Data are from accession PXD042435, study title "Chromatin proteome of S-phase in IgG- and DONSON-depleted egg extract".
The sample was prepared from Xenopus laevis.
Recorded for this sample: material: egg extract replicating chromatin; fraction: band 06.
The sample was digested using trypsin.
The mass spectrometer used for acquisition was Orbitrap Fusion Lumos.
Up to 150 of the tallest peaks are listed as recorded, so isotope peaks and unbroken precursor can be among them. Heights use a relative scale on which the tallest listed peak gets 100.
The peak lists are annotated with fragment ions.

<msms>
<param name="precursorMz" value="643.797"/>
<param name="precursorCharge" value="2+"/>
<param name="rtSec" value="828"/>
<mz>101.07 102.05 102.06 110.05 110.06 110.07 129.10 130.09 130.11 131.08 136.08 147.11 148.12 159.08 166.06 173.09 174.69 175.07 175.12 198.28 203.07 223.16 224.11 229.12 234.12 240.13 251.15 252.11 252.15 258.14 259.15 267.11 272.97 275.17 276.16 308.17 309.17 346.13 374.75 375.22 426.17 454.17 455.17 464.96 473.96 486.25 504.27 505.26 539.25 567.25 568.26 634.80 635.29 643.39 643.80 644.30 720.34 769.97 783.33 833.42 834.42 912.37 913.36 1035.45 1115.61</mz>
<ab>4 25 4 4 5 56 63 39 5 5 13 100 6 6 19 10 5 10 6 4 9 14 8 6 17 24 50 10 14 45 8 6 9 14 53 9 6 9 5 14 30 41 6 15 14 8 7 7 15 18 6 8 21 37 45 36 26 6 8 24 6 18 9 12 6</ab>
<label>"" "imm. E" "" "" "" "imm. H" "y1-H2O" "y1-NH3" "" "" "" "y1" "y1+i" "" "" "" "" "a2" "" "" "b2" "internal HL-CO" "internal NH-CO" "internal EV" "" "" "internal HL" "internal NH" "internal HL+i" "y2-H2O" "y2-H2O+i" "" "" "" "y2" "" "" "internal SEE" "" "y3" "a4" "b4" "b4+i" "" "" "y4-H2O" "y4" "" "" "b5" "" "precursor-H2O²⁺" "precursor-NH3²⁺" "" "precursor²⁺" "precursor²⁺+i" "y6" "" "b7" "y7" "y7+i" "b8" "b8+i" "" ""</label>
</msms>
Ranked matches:
#1 DSNHLSEEVEK (99%)
Modified residues: none
Formula: C52H83N15O23
Matched intensity: 74%
Cleavages seen: 7 of 10
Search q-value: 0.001